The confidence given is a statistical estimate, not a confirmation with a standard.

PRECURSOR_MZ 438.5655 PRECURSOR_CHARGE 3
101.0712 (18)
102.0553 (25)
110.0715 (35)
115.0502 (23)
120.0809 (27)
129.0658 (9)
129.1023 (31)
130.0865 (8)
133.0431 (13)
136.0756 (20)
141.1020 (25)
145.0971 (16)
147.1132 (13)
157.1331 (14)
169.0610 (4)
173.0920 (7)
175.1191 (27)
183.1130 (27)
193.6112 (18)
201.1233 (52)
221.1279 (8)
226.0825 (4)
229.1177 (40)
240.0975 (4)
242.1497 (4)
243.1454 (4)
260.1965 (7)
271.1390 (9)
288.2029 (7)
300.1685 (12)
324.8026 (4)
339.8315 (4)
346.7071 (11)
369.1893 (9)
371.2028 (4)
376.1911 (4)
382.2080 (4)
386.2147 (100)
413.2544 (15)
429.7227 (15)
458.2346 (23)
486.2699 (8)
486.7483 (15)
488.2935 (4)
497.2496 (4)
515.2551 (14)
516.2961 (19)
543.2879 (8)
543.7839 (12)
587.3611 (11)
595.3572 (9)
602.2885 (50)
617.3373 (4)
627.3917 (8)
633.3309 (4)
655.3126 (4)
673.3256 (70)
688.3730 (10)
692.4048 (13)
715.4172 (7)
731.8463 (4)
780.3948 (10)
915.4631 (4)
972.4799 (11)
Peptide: IDLGK(+114.04)ASEPNR
How sure: 99%
Mods: a diglycine remnant of ubiquitin on K5 | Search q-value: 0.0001 | From protein: Vacuolar protein sorting-associated protein 18 homolog (Vps18, Q8R307) | Precursor neutral mass: 1312.675 Da | Residues whose order the peaks leave open: I1-D2, P9-N10
Fragment assignments:
- 175.1191: y1
- 386.2147: y3
- 193.6112: y3 2+
- 515.2551: y4
- 602.2885: y5
- 673.3256: y6
- 915.4631: y7
- 458.2346: y7 2+
- 972.4799: y8
- 486.7483: y8 2+
- 543.2879: y9 2+
- 229.1177: b2
- 369.1893: y3-NH3
- 497.2496: y4-H2O
- 655.3126: y6-H2O
- 201.1233: a2
- 300.1685: internal GK(+114.04)
- 371.2028: internal GK(+114.04)A
- 102.0553: immonium E

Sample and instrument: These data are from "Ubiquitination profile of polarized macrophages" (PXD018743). Organism(s): Mus musculus. Sample details: material: macrophages; treatment: interleukin-4; extract: K-ε-GG ubiquitin remnant peptide enrichment. The enzyme used for digestion was trypsin. Acquisition details: instrument Q Exactive, fragmentation HCD.